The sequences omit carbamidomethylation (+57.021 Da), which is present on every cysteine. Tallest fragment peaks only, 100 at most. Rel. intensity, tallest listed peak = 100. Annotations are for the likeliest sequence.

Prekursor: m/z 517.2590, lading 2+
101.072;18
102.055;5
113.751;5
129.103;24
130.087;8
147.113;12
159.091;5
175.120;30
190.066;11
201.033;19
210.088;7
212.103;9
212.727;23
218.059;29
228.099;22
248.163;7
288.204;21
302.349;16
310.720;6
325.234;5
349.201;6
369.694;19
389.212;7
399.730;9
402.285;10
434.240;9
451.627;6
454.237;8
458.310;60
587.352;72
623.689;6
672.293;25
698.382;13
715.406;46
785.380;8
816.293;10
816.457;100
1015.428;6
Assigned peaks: y1 (175.120), y2 (288.204), y4 (458.310), y5 (587.352), y6 (715.406), y7 (816.457), b2 (218.059), y6-NH3 (698.382), y6-H2O 2+ (349.201), y7-H2O 2+ (399.730), a2 (190.066), immonium Q (101.072), immonium E (102.055)
Proposed peptide: GCTQEGILR
Confidence in the match: 0.99
PTMs: only the fixed ones; Precursor mass error: +1.2 ppm; Source protein: Small ribosomal subunit protein uS4m (NAM9, P27929); Protein's organism: Saccharomyces cerevisiae

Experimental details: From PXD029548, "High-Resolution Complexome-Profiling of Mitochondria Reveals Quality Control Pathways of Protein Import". Sample from Saccharomyces cerevisiae. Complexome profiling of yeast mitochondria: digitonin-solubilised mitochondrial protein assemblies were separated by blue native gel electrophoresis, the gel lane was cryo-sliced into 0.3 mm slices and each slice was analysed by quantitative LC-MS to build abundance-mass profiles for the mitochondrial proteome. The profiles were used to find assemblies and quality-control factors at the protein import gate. Proteins were cut into peptides with trypsin. Mass spectrometer used: Orbitrap Exploris 480.